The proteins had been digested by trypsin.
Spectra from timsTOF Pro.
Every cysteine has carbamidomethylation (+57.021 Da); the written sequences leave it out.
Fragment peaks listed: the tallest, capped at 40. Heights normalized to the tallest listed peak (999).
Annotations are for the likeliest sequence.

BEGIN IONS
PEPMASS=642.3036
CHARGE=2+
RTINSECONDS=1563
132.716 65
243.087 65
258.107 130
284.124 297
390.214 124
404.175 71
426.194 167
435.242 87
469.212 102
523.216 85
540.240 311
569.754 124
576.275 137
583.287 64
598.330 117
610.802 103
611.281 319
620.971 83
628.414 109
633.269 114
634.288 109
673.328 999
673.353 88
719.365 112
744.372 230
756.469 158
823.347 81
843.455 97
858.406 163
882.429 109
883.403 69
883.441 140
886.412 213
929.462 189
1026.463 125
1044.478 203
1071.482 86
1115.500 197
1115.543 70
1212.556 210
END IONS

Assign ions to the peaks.
258.107 [internal ADA], 284.124 [internal PAD], 390.214 [y3], 426.194 [b5], 523.216 [b6-NH3], 540.240 [b6], 576.275 [y5], 611.281 [b7], 673.328 [y6], 744.372 [y7], 858.406 [y8], 929.462 [y9], 1026.463 [y10-H2O], 1044.478 [y10], 1115.500 [y11], 1212.556 [y12]

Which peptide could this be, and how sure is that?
{"APADANAPGEWGK": "high"}

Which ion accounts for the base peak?
The ion y6 accounts for m/z 673.328: the last 6 residues (PGEWGK), charge 1+.

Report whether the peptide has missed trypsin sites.
No, none.

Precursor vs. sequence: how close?
theoretical_mz=642.3044; error=-1.2 ppm.

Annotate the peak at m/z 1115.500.
The ion y11 accounts for m/z 1115.500: the last 11 residues (ADANAPGEWGK), charge 1+.